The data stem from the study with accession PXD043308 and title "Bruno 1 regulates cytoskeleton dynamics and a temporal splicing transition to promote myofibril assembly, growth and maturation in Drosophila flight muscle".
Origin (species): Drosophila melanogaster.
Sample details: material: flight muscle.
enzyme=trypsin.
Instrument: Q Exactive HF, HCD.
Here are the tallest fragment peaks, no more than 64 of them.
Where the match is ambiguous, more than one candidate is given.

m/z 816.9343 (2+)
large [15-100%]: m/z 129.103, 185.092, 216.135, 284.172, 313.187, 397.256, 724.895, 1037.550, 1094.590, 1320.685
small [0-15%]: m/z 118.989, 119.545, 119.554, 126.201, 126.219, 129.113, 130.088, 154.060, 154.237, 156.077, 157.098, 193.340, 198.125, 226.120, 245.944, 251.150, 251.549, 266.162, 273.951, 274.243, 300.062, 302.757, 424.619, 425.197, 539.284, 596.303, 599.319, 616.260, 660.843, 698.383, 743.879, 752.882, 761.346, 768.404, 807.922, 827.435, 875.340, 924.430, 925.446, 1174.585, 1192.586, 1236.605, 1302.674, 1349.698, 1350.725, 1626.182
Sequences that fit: {"PSKPEGPIEVSDIHK": "tentative, 50%", "PSKPEGPLEVSDIHK": "tentative, 50%"}
Neutral mass: 1631.854 Da
Peak identities, taking the likeliest candidate: y1-H2O 129.103; y1-NH3 130.088; a2 157.098; b2 185.092; int(SK-H2O) 198.125; int(SK) 216.135; int(IH) 251.150; y2-H2O 266.162; y2 284.172; b3 313.187; y3 397.256; b5 539.284; b6 596.303; y5 599.319; y12^2 660.843; y6 698.383; y13^2 724.895; b14^2 743.879; y14^2 768.404; parent-H2O^2 807.922; y7 827.435; y9 1037.550; y10 1094.590; b12 1236.605; y12-H2O 1302.674; y12 1320.685; b13 1349.698